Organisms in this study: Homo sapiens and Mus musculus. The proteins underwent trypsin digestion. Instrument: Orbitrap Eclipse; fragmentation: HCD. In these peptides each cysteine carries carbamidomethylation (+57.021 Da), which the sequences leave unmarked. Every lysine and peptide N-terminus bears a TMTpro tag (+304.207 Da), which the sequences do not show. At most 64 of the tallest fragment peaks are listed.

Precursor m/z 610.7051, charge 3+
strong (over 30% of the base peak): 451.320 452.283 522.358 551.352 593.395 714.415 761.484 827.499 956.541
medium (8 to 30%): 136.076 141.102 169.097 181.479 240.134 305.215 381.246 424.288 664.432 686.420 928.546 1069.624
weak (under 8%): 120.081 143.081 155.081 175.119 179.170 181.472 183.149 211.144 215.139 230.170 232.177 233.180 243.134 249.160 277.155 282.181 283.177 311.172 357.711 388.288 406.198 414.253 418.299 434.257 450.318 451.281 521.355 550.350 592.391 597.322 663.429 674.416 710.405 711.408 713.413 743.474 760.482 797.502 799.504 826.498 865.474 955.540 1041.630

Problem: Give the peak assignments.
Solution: 451.320 y1+ +K, 522.358 y2+ +A, 593.395 y3+ +A, 664.432 y4+ +A, 761.484 y5+ +P, 381.246 y5++, 452.283 b1+ +F, 551.352 b2+ +V, 714.415 b3+ +Y, 827.499 b4+ +L, 956.541 b5+ +E, 1069.624 b6+ +L, 424.288 a1+, 686.420 a3+, 799.504 a4+, 928.546 a5+, 1041.630 a6+, 141.102 internal PA-CO, 143.081 internal AA, 169.097 internal PA, 183.149 internal LP-CO, 211.144 internal LP, 215.139 internal LE-CO, 240.134 internal PAA, 243.134 internal LE, 249.160 internal YL-CO, 277.155 internal YL, 282.181 internal LPA, 311.172 internal PAAA, 406.198 internal YLE, 120.081 imm. F, 136.076 imm. Y, 305.215 tag ion

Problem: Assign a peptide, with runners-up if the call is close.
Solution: FVYLELPAAAK
Conf.: 99%

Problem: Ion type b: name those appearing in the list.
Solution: b1, b2, b3, b4, b5 and b6.

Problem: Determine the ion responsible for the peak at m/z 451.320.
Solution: For m/z 451.320, the assignment is y1+: the last residue (K), charge 1+.